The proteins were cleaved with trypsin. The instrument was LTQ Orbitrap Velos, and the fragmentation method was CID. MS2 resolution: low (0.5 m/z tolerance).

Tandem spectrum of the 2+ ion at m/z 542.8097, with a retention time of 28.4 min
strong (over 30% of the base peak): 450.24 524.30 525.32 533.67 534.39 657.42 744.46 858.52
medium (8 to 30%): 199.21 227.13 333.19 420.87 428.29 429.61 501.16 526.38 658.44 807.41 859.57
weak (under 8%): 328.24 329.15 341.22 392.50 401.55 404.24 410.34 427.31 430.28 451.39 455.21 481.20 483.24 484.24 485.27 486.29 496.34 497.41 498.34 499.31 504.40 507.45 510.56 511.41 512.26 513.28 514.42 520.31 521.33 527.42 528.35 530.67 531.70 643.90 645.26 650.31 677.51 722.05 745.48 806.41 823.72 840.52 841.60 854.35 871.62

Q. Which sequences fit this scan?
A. ILNSPNIASR
Assignment confidence: secure
Also possible: -

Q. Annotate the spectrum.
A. y3 (333.19), y6 (657.42), y7 (744.46), y8 (858.52), y8(2+) (429.61), b2 (227.13), b3 (341.22), b4 (428.29), b5 (525.32), y8-H2O (840.52), y8-H2O(2+) (420.87), b4-H2O (410.34), b8-NH3 (806.41), a2 (199.21), precursor-H2O(2+) (533.67), b5 13C (526.38), y6 13C (658.44), y7 13C (745.48), y8 13C (859.57)

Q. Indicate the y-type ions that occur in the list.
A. y3, y6, y7 and y8.

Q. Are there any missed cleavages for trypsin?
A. Zero missed sites.

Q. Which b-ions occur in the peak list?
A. b2, b3, b4 and b5.